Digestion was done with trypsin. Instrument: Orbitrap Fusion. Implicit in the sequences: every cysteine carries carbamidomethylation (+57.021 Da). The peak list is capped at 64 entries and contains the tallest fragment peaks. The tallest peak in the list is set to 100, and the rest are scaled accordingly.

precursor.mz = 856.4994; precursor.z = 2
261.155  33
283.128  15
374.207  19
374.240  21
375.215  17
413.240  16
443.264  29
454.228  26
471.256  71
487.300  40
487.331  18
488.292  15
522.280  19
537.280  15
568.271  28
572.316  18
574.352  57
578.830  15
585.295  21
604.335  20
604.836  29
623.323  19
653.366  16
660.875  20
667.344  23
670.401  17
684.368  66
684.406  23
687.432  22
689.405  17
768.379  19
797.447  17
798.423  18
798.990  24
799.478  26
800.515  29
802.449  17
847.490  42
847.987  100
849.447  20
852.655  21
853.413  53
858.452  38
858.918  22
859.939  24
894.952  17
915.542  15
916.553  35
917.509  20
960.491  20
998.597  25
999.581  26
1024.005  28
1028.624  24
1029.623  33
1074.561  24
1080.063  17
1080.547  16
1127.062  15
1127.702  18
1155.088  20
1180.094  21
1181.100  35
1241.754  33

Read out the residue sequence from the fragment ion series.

For precursor m/z 856.4994 and charge 2+: neutral mass 1710.984 Da.

From a start of water plus a proton (19.018), the y ions read from the C-terminal end:
y2 261.155: +242.137 = tentatively E + L/I, or K + N, order unknown
y3 374.240: +113.085 = L/I
y4 487.331: +113.091 = L/I
y5 574.352: +87.021 = S
y6 687.432: +113.080 = L/I
y7 800.515: +113.083 = L/I
y8 915.542: +115.027 = D
y9 1028.624: +113.082 = L/I
y10 1127.702: +99.078 = V
y11 1241.754: +114.052 = N
Taking the last y ion from MH+ leaves 470.24 = a gap of unknown composition

For the b series, read from the N-terminus and start from a proton (1.007):
b(n) 471.256: +470.249 = a gap of unknown composition
b(n) 585.295: +114.039 = N
b(n) 684.368: +99.073 = V
b(n) 797.447: +113.079 = L/I

Result: {470.249}NVLDLLSLL{242.137}, incomplete where a mass is shown. I and L are not distinguished.

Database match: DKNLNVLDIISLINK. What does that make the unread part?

DKNL weighs 470.249, for the gap of 470.249.
NK weighs 242.138, for the gap of 242.137.
Calculated mass 1710.988 Da; observed 1710.984 Da.

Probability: 0.99
Peak identities:
* 847.987 = precursor-NH3++
* 471.256 = b4
* 684.368 = b6
* 574.352 = y5
* 847.490 = precursor-H2O++
* 1241.754 = y11
* 261.155 = y2
* 604.836 = b11-NH3++
* 443.264 = a4
* 800.515 = y7
* 568.271 = b5-NH3
* 454.228 = b4-NH3
* 1028.624 = y9
* 798.990 = y14++
* 667.344 = b6-NH3
* 687.432 = y6
* 374.240 = y3
* 585.295 = b5
* 604.335 = b11-H2O++
* 660.875 = b12-H2O++
* 1127.702 = y10
* 487.331 = y4
* 797.447 = b7
* 670.401 = y6-NH3
* 915.542 = y8